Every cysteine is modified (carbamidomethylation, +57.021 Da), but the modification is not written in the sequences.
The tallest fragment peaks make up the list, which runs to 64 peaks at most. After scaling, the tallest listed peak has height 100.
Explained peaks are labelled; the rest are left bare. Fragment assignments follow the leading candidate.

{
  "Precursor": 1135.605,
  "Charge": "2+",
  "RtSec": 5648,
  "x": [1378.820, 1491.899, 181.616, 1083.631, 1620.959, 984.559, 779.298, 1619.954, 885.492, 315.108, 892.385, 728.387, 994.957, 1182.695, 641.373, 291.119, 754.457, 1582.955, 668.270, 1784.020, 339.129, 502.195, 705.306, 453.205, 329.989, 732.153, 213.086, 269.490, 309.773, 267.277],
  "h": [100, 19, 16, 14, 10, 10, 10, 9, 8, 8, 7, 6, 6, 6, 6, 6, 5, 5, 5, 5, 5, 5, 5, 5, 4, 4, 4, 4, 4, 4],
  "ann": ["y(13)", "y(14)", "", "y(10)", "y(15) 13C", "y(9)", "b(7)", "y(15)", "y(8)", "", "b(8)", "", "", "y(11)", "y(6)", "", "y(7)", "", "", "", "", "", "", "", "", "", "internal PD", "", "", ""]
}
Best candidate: MPDGSYQLPVVVVMLGLAQPR
Probability correct: 90%
Molecular formula: C102H168N26O28S2 | Monoisotopic mass: 2269.1963 Da | Bonds covered: 9 of 20 | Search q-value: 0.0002 | Protein: SD07787p (Mipep, Q8T8Q1) | Residues: 440-460 | Species: Drosophila melanogaster

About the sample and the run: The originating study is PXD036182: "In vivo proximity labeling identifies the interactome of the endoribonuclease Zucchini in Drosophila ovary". The sample was sourced from Drosophila melanogaster. Sample details: material: ovary; genotype: transgenic Zucchini-TurboID; treatment: bait: Zucchini-TurboID; extract: streptavidin-enriched biotinylated peptides. The protein sample was treated with trypsin for digestion. Recorded with HCD fragmentation (instrument: Orbitrap Eclipse).